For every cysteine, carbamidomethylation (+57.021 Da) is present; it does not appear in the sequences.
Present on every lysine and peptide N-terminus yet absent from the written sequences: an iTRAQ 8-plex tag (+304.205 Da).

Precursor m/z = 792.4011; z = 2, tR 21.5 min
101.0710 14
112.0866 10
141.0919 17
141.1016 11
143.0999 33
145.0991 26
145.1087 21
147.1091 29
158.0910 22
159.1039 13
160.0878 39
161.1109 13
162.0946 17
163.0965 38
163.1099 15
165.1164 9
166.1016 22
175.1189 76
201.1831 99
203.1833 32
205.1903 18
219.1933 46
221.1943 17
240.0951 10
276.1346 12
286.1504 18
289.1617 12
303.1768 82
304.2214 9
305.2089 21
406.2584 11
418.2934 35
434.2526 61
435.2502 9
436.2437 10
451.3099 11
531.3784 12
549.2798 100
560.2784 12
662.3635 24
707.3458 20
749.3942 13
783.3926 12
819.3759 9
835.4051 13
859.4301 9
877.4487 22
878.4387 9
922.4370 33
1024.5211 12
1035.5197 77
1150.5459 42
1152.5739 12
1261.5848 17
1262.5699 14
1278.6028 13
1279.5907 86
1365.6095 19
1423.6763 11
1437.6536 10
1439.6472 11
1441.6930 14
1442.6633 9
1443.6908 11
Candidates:
- EDLSQFQEQR (0.99)
PTMs: only the fixed ones
Monoisotopic mass: 1582.7894 Da
Error: -1.1 ppm
Bonds covered: 9 of 9
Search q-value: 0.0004
Source protein: Gas vesicle protein C (gvpC, B0JPL0)
Organism: Microcystis aeruginosa
Observed mass: 1582.788 Da
Stretches of unproven order: none
Fragment ions:
  101.07 imm. Q
  112.09 imm. R-NH3
  158.09 y1-NH3+
  175.12 y1+
  276.13 QF internal
  286.15 y2-NH3+
  303.18 y2+
  406.26 a1+
  434.25 b1+
  549.28 b2+
  560.28 y4+
  662.36 b3+
  707.35 y5+
  749.39 b4+
  783.39 precursor-H2O++
  835.41 y6+
  877.45 b5+
  922.44 y7+
  1024.52 b6+
  1035.52 y8+
  1150.55 y9+
  1152.57 b7+

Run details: Sample origin: Microcystis aeruginosa. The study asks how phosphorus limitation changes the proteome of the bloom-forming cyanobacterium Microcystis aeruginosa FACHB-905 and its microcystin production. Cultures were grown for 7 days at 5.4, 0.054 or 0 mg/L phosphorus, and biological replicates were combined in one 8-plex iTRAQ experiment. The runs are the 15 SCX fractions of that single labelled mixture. Recorded for this sample: strain: FACHB-905; material: cells; medium: BG-11 with varied phosphorus; time: 7 days; mixed conditions: phosphorus 5.4 mg/L (2 replicates), 0.054 mg/L (3 replicates), 0 mg/L (3 replicates); fraction: SCX fraction 5. Proteins were subjected to digestion with trypsin. Recorded with HCD fragmentation (instrument: Q Exactive HF).